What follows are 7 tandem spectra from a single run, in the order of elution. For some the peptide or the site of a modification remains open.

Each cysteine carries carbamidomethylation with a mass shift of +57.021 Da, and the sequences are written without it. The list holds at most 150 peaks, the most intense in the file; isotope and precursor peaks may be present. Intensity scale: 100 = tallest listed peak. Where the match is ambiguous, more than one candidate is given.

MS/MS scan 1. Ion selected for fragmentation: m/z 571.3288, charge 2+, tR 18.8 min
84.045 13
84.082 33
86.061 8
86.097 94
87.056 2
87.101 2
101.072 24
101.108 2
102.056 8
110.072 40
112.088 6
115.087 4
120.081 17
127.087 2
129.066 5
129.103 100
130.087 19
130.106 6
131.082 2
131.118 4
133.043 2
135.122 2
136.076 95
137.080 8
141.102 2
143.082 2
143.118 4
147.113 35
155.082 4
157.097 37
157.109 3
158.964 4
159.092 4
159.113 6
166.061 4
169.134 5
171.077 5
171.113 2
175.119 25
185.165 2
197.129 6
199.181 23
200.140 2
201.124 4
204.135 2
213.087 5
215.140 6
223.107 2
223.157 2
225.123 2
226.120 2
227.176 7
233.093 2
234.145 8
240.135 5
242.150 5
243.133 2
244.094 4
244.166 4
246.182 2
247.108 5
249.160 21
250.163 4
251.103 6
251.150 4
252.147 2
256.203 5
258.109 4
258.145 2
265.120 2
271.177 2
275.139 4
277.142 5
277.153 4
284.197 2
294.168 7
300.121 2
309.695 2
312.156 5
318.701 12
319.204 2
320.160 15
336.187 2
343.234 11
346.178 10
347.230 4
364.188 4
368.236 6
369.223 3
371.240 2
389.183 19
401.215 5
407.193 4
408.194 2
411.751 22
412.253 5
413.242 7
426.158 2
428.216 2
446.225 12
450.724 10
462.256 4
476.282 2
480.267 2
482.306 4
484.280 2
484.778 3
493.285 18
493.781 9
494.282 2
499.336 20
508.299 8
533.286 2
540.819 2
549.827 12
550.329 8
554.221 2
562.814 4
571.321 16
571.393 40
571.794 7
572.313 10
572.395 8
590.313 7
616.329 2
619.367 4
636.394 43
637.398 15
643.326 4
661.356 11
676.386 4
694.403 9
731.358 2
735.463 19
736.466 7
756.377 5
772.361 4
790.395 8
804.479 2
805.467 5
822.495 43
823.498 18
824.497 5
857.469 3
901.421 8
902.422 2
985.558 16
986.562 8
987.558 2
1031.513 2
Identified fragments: 129.103 a1+, 136.076 imm. Y, 86.097 imm. L/I, 822.495 y7+, 636.394 y5+, 110.072 imm. H, 157.097 b1+, 147.113 y1+, 84.082 imm. K-NH3, 411.751 y7++, 499.336 y4+, 389.183 b3-H2O+, 735.463 y6+, 130.087 y1-NH3+, 493.285 y8++, 823.498 y7+ iso1, 985.558 y8+, 637.398 y5+ iso1, 320.160 b2+, 318.701 y5++, 343.234 y3+, 986.562 y8+ iso1, 137.080 imm. Y iso1, 294.168 HR internal, 736.466 y6+ iso1, 197.129 PV internal, 112.088 imm. R-NH3, 130.106 a1+ iso1, 368.236 y6++, 251.103 YS internal, 412.253 y7++ iso1, 824.497 y7+ iso2, 169.134 PV-CO internal, 805.467 y7-NH3+, 407.193 b3+, 562.814 p-NH3++, 482.306 y4-NH3+, 643.326 b5+, 619.367 y5-NH3+, 87.101 imm. L/I iso1, 233.093 YS-H2O internal, 319.204 y5++ iso1, 480.267 SVHR internal, 987.558 y8+ iso2, 223.107 YS-CO internal, 408.194 b3+ iso1, 246.182 y2+, 804.479 y7-H2O+, 484.280 y8-H2O++, 101.108 imm. K
Best match: [Carbamyl]-LYSVHRPVK (99%)
PTMs: carbamylation on the N-terminus
Explained intensity: 59%
Protein match: Microfibrillar-associated protein 5 (MFAP5, Q13361)
Order not shown by the fragments: none

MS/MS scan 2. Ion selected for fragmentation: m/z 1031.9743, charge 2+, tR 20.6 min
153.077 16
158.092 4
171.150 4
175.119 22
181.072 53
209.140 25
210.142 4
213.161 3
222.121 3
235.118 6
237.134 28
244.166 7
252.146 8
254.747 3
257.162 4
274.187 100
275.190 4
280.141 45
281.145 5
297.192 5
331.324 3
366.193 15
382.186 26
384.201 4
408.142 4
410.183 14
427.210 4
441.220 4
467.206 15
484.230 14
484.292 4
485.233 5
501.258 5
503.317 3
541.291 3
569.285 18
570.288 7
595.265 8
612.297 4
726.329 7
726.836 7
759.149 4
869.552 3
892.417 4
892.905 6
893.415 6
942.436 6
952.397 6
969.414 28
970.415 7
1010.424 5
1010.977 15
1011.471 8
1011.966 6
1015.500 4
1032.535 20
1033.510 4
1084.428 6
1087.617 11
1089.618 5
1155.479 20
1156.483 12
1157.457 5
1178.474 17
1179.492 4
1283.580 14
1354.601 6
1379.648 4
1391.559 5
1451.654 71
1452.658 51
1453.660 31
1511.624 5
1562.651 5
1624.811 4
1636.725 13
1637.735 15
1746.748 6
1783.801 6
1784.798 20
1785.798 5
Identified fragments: 274.187 y2+, 1451.654 y12+, 181.072 b1+, 1452.658 y12+ iso1, 280.141 b2+, 1453.660 y12+ iso2, 969.414 y7+, 175.119 y1+, 1155.479 y9+, 153.077 a1+, 1637.735 y14+ iso1, 484.230 b4+, 1283.580 y10+, 1636.725 y14+, 1156.483 y9+ iso1, 595.265 b5-NH3+, 252.146 a2+, 726.836 y12++ iso1, 970.415 y7+ iso1, 726.329 y12++, 1354.601 y11+, 952.397 y7-NH3+, 1783.801 y15+, 1084.428 y8+, 485.233 b4+ iso1, 297.192 PAK internal, 281.145 b2+ iso1, 257.162 y2-NH3+, 427.210 b3+, 612.297 b5+, 275.190 y2+ iso1, 892.417 y15++, 408.142 YED internal, 158.092 y1-NH3+
Best match: [Carbamyl]-HVFGQPAKADQCYEDVR (99%)
PTMs: carbamylation on the N-terminus
Explained intensity: 61%
Protein match: Coronin-1A (CORO1A, P31146)
Order not shown by the fragments: Q11-D15

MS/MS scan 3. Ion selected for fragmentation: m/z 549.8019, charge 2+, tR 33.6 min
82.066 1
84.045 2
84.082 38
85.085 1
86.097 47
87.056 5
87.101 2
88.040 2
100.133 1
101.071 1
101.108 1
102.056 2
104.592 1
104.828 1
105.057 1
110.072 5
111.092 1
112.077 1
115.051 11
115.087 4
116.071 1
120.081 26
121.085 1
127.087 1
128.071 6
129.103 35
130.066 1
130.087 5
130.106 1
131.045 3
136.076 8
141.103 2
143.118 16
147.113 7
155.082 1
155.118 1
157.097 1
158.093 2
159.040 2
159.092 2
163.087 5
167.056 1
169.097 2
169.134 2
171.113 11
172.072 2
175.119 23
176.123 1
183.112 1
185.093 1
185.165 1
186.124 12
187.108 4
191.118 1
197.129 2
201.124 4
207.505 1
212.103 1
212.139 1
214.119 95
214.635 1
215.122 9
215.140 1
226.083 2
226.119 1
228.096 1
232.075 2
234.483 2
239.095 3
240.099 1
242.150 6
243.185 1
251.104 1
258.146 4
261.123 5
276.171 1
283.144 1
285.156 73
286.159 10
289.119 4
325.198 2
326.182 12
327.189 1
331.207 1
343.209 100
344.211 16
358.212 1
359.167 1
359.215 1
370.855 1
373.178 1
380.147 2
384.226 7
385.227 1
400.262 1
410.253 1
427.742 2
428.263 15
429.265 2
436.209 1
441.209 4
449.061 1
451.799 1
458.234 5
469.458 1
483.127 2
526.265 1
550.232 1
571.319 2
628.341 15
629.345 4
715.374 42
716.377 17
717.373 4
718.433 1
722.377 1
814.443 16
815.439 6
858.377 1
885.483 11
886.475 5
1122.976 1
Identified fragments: 343.209 y3+, 214.119 b2+, 285.156 b3+, 86.097 imm. L/I, 715.374 y7+, 175.119 y1+, 716.377 y7+ iso1, 814.443 y8+, 143.118 VA-CO internal, 344.211 y3+ iso1, 628.341 y6+, 186.124 a2+, 326.182 y3-NH3+, 885.483 y9+, 115.051 b1+, 171.113 VA internal, 286.159 b3+ iso1, 215.122 b2+ iso1, 384.226 b4+, 87.056 a1+, 458.234 y4+, 629.345 y6+ iso1, 441.209 y4-NH3+, 717.373 y7+ iso2, 258.146 AVS internal, 187.108 VS internal, 88.040 imm. D, 158.093 y1-NH3+, 325.198 y3-H2O+, 571.319 y5+, 169.097 PA internal, 87.101 imm. L/I iso1, 141.103 PA-CO internal, 385.227 b4+ iso1, 176.123 y1+ iso1
Best match: [Carbamyl]-AVAVSGLDPAR (90%)
PTMs: carbamylation on the N-terminus
Explained intensity: 68%
Protein match: Tenascin-X (TNXB, P22105)
Order not shown by the fragments: P9-A10

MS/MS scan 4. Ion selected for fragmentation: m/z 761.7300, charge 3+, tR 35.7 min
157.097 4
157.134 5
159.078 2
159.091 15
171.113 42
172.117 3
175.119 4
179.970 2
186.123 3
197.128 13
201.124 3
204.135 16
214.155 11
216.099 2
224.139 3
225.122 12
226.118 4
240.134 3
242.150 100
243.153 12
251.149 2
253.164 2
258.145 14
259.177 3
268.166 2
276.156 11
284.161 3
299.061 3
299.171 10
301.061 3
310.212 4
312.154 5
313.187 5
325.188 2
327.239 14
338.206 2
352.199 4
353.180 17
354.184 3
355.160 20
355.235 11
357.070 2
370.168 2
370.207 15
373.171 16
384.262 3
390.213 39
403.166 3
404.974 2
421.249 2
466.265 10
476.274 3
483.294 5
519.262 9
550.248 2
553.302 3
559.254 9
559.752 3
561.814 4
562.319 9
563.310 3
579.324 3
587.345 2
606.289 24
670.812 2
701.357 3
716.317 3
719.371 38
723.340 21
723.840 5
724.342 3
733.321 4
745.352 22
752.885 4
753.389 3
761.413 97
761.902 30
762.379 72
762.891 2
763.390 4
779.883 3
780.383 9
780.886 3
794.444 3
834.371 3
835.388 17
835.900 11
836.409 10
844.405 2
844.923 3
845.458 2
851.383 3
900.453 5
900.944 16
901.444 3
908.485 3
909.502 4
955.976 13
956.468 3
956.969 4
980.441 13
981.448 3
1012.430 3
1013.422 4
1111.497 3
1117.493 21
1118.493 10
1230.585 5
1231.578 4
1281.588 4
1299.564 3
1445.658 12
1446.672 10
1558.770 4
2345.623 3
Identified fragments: 242.150 b3+, 171.113 b2+, 1117.493 y9+, 723.340 y6+, 835.388 y14-H2O++, 900.944 y15++, 370.207 GALQ internal, 258.145 y2-H2O+, 327.239 a4+, 980.441 y8+, 955.976 y16-H2O++, 243.153 b3+ iso1, 1445.658 y12+, 214.155 a3+, 355.235 b4+, 835.900 y14-NH3++, 276.156 y2+, 836.409 y14-NH3++ iso1, 466.265 b5-NH3+, 1446.672 y12+ iso1, 1118.493 y9+ iso1, 559.254 y9++, 1230.585 y10+, 483.294 b5+, 313.187 ALQ internal, 1231.578 y10+ iso1, 1558.770 y13+, 476.274 y4+, 779.883 y13++, 981.448 y8+ iso1, 724.342 y6+ iso1, 224.139 b3-H2O+, 559.752 y9++ iso1, 901.444 y15++ iso1, 851.383 y7+, 563.310 y5+, 172.117 b2+ iso1, 834.371 y7-NH3+, 201.124 LS internal, 670.812 y11-H2O++, 844.405 y14++, 550.248 y9-H2O++, 216.099 SQ internal, 251.149 LH internal
Best match: IGALQLQ[Deamidated]LSQLHEQCSSLEK (50%); else IGALQLQLSQLHEQCSSLEK via the M+1 peak (45%)
A deamidated peptide is hard to tell from a heavier isotope of the unmodified one.
Protein match: RUN and FYVE domain-containing protein 1 (RUFY1, Q96T51)

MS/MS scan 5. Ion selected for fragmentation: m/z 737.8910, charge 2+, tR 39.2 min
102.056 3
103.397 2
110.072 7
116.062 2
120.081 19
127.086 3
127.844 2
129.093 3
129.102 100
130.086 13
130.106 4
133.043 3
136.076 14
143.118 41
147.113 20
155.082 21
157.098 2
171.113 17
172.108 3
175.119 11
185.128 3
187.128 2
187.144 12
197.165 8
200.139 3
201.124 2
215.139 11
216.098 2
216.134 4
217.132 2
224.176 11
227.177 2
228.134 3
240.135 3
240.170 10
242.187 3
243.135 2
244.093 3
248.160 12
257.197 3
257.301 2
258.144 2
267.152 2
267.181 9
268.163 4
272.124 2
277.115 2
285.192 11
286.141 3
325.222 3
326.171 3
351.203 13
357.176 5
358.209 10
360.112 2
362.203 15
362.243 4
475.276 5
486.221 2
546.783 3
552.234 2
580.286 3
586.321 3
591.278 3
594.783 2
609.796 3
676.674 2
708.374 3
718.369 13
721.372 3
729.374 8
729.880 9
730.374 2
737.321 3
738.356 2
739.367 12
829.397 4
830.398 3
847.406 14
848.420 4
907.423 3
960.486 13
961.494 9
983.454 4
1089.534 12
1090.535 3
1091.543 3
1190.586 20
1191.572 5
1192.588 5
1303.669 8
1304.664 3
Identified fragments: 129.102 y1-H2O+, 147.113 y1+, 1190.586 y10+, 362.203 y3+, 847.406 y7+, 718.369 y6+, 960.486 y8+, 130.086 y1-NH3+, 248.160 y2+, 1089.534 y9+, 285.192 b2+, 961.494 y8+ iso1, 729.880 p-NH3++ iso1, 267.181 b2-H2O+, 729.374 p-NH3++, 1303.669 y11+, 357.176 LEN internal, 130.106 y1-H2O+ iso1, 829.397 y7-H2O+, 268.163 b2-NH3+, 983.454 b8-NH3+, 1090.535 y9+ iso1, 586.321 y5-H2O+, 1091.543 y9+ iso2, 172.108 b1+, 1304.664 y11+ iso1, 830.398 y7-H2O+ iso1, 257.197 a2+, 102.056 imm. E, 486.221 ELEN internal
Best match: [Carbamyl]-KLTELENELNTK (99%)
PTMs: carbamylation on the N-terminus
Explained intensity: 49%
Protein match: Afadin (AFDN, P55196)
Order not shown by the fragments: N7-L9

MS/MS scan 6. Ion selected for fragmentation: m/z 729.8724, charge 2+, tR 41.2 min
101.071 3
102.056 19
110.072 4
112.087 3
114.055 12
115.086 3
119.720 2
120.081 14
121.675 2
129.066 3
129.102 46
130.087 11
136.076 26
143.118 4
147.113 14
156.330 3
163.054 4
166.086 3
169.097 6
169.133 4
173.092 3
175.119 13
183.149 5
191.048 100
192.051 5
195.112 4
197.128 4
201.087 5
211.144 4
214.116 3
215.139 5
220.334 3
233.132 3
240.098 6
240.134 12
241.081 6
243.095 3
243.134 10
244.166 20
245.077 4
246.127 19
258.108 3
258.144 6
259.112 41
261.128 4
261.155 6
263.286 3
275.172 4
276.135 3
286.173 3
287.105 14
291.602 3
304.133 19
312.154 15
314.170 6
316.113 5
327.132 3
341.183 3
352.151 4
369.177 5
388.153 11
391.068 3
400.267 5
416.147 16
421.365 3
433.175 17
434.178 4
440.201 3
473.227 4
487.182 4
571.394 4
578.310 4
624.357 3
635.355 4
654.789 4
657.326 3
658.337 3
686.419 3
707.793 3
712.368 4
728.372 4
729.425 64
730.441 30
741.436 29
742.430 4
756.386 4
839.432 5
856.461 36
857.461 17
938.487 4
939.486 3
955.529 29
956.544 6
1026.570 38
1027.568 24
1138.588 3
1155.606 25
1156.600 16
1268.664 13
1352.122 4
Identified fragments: 191.048 b1+, 129.102 y1-H2O+, 1026.570 y9+, 856.461 y7+, 955.529 y8+, 741.436 y6+, 1155.606 y10+, 1027.568 y9+ iso1, 244.166 y2+, 304.133 b2+, 102.056 imm. E, 433.175 b3+, 857.461 y7+ iso1, 1156.600 y10+ iso1, 147.113 y1+, 240.134 b2-CH4SO+, 130.087 y1-NH3+, 243.134 IE internal, 314.170 IEA internal, 839.432 y7-NH3+, 215.139 IE-CO internal, 400.267 y3+, 192.051 b1+ iso1, 201.087 EA internal, 369.177 b3-CH4SO+, 578.310 y10++, 434.178 b3+ iso1, 163.054 a1+, 1138.588 y10-NH3+, 173.092 EA-CO internal, 112.087 imm. R-NH3, 276.135 a2+
Best match: [Carbamyl]-M[Oxidation]IEAVDNNLRPK (99%)
PTMs: carbamylation on the N-terminus and oxidation on M1
Explained intensity: 53%
Protein match: Anoctamin-6 (ANO6, Q4KMQ2)
Order not shown by the fragments: N7-L9

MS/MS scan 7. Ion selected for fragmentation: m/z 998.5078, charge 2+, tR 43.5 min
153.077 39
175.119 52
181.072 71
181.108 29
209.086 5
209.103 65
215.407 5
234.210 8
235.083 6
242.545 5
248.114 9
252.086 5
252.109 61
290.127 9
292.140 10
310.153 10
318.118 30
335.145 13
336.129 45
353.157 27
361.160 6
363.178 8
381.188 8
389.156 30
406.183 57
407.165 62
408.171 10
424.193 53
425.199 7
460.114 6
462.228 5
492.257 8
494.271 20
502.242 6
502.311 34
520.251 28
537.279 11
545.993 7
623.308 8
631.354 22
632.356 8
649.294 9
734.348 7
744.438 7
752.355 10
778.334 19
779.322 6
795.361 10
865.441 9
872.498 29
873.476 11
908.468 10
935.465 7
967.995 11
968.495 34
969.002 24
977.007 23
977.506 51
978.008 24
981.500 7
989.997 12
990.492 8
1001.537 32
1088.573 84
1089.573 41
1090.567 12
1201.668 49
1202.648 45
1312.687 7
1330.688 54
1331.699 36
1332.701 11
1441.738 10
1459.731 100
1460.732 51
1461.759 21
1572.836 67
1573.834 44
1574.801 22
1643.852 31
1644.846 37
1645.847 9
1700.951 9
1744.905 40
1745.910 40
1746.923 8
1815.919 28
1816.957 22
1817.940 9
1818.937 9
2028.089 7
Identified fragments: 1459.731 y12+, 1088.573 y9+, 181.072 b1+, 1572.836 y13+, 252.109 b2+, 406.183 b4-H2O+, 1330.688 y11+, 424.193 b4+, 175.119 y1+, 1460.732 y12+ iso1, 1201.668 y10+, 1573.834 y13+ iso1, 1089.573 y9+ iso1, 1745.910 y15+ iso1, 1744.905 y15+, 153.077 a1+, 1644.846 y14+ iso1, 1331.699 y11+ iso1, 502.311 y4+, 1001.537 y8+, 1643.852 y14+, 872.498 y7+, 1815.919 y16+, 353.157 b3+, 631.354 y5+, 335.145 b3-H2O+, 989.997 p-NH3++, 1332.701 y11+ iso2, 537.279 b5+, 908.468 y16++, 1441.738 y12-H2O+, 795.361 b7+, 1645.847 y14+ iso2, 632.356 y5+ iso1, 990.492 p-NH3++ iso1, 1746.923 y15+ iso2, 1312.687 y11-H2O+, 425.199 b4+ iso1, 744.438 y6+
Best match: [Carbamyl]-HATALEELSEQLEQAKR (99%)
PTMs: carbamylation on the N-terminus
Explained intensity: 60%
Protein match: Myosin-10 (MYH10, P35580)
Order not shown by the fragments: Q14-K16

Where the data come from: Taxonomy: Homo sapiens. Sample conditions: material: lung tissue; clinical group: adjacent non-tumor lung; method: label-free LC-MS/MS, Q Exactive, basic reversed-phase fractionation; fraction: bRPLC fraction 07. The protein sample was treated with trypsin for digestion. Ions fragmented via HCD.